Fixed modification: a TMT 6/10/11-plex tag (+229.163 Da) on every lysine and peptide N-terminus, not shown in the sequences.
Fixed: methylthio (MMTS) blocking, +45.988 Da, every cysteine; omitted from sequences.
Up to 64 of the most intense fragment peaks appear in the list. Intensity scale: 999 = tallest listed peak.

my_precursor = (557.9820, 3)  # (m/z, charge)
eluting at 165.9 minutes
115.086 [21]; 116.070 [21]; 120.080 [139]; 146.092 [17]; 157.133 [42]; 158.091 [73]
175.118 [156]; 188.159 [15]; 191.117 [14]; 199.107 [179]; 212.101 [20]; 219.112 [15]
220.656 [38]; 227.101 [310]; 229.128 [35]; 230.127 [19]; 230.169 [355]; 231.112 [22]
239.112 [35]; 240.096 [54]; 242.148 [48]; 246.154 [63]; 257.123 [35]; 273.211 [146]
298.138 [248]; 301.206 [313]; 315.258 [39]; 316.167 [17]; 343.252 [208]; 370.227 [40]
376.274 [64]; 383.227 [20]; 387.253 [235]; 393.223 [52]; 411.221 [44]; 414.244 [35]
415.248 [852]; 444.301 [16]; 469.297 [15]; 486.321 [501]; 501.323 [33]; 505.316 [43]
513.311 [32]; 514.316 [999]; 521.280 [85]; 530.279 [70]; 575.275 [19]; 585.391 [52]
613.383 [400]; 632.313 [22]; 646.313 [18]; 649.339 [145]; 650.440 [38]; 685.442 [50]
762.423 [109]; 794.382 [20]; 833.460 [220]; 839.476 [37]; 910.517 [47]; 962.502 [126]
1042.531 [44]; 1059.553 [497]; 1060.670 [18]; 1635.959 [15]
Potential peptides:
* ANVVPEALQQFAR [99%]
Modified residues: only the fixed ones; Chemical formula: C72[13C]4H123N20[15N]O21; Protein match: [F-actin]-monooxygenase MICAL1 (Mical1, D3ZBP4); Location: 323-335; Species: Rattus norvegicus; Residues whose order the peaks leave open: none
Fragment annotation: {"120.080": "Imm-F", "158.091": "y1-NH3+", "175.118": "y1+", "191.117": "internal-FA-CO", "199.107": "internal-PE-CO", "219.112": "internal-FA", "227.101": "internal-PE", "229.128": "y2-NH3+", "230.169": "whole tag", "242.148": "internal-LQ", "246.154": "y2+", "257.123": "internal-QQ", "273.211": "a1+", "298.138": "internal-PEA", "301.206": "b1+", "387.253": "a2+", "393.223": "y3+", "411.221": "internal-PEAL", "415.248": "b2+", "486.321": "a3+", "514.316": "b3+", "521.280": "y4+", "530.279": "y9++", "585.391": "a4+", "613.383": "b4+", "632.313": "y5-NH3+", "649.339": "y5+", "762.423": "y6+", "833.460": "y7+", "839.476": "b6+", "910.517": "b7+", "962.502": "y8+", "1042.531": "y9-NH3+", "1059.553": "y9+"}

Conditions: Species listed for the study: Mus musculus and Rattus norvegicus. Digestion: trypsin. Tandem mass spectra were obtained on Q Exactive HF.